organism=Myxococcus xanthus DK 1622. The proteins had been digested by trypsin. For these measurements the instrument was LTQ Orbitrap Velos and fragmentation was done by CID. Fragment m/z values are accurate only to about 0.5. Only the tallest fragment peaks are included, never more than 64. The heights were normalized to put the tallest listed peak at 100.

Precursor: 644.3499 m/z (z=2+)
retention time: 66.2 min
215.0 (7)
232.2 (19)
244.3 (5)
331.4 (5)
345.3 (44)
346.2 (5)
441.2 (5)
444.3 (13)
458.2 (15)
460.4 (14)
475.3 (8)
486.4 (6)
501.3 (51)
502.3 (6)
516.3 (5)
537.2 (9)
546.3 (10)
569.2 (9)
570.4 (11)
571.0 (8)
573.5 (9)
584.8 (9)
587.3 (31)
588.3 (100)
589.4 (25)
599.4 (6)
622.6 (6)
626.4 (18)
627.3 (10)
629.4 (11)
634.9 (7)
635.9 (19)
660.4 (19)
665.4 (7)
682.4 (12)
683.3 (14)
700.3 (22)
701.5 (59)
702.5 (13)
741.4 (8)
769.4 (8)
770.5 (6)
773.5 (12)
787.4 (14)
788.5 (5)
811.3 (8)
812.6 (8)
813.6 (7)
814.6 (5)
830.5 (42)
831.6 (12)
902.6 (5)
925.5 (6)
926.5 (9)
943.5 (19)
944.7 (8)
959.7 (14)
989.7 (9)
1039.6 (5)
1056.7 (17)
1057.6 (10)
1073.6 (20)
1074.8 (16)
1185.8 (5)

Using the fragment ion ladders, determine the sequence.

A precursor at m/z 644.3499 with charge 2+ means a neutral mass of 1286.685 Da.

y series, reading in from the C-terminus, initial value water plus a proton (19.018):
y2 232.2: +213.2 = possibly G + R, or N + V
y3 345.3: +113.1 = L/I
y4 444.3: +99.0 = V
y5 501.3: +57.0 = G
y6 588.3: +87.0 = S
y7 701.5: +113.2 = L/I
y8 830.5: +129.0 = E
y9 959.7: +129.2 = E
y10 1073.6: +113.9 = N
Intact peptide (MH+) less the final y ion: 214.1 = possibly D + V, or L/I + T

Starting from a proton (1.007), the b series reads from the N-terminus:
b? 458.2: +457.2 = an unresolved gap
b? 587.3: +129.1 = E
b? 700.3: +113.0 = L/I
b? 787.4: +87.1 = S
b? 943.5: +156.1 = possibly R, or G + V
b? 1056.7: +113.2 = L/I
MH+ - H2O - last b ion: 213.0 = possibly G + R, or N + V

Sequence with mass gaps: <214.1>NEELSGVL<213.2>. L is written for L/I.

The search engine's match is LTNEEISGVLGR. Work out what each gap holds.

The gap of 214.1 is LT, calculated 214.132.
The gap of 213.2 is GR, calculated 213.123.
The whole peptide comes to 1286.683 Da, against 1286.685 measured.

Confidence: 0.99
Matched peaks: y2 at 232.2, y3 at 345.3, y4 at 444.3, y5 at 501.3, y6 at 588.3, y7 at 701.5, y8 at 830.5, y9 at 959.7, y10 at 1073.6, y10²⁺ at 537.2, b4 at 458.2, b5 at 587.3, b6 at 700.3, b7 at 787.4, b9 at 943.5, b10 at 1056.7, y8-H2O at 812.6, b4-NH3 at 441.2, b5-H2O at 569.2, b6-H2O at 682.4, b6-NH3 at 683.3, b7-H2O at 769.4, b9-H2O at 925.5, b9-NH3 at 926.5, b10-NH3 at 1039.6, b5-NH3 or y6-H2O at 570.4, y5 13C at 502.3, y6 13C at 589.4, y7 13C at 702.5, b7 13C at 788.5, y8 13C at 831.6, b9 13C at 944.7, b10 13C at 1057.6